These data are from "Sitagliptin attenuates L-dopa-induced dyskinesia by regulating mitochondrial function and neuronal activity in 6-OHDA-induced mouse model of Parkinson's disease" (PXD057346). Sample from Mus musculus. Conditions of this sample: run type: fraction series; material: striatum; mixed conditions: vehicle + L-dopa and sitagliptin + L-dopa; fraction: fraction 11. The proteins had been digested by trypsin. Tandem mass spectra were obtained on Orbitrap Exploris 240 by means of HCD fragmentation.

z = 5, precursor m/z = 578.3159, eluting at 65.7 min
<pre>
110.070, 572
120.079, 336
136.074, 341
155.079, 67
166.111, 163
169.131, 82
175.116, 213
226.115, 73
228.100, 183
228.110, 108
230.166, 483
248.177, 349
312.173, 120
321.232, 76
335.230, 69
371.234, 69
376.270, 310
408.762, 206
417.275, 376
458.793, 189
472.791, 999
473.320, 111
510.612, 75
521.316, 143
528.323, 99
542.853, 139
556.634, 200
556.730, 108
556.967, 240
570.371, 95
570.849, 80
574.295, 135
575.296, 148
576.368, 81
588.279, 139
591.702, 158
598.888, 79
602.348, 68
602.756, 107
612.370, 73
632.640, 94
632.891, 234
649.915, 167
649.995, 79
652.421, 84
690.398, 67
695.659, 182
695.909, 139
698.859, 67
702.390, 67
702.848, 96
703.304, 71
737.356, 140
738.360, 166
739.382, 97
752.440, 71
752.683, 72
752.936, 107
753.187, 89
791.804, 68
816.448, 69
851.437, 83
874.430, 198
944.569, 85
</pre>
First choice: [TMT6plex]-RALVFQPVTELK[TMT6plex]DQTDFEHR [very strong, 99%]
Mods: a TMT 6/10/11-plex tag on the N-terminus and a TMT 6/10/11-plex tag on K12
Chemical formula: C124[13C]8H209N33[15N]2O37
Monoisotopic mass: 2886.5758 Da
Cleavages seen: 11 of 19
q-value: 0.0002
Species: Mus musculus
Measured neutral mass: 2886.543 Da
Order not fixed by the main ion series: R1-V4, T9-L11, K12-T15
Peak annotations:
175.116	y1
312.173	y2
588.279	y4
703.304	y5
702.848	y9++
874.430	y12++
335.230	b4++
408.762	b5++
944.569	b6
472.791	b6++
521.316	b7++
570.849	b8++
816.448	b17+++
652.421	b4-NH3
612.370	b9-H2O++
702.390	internal K[TMT6plex]DQT
110.070	imm H
120.079	imm F
230.166	intact tag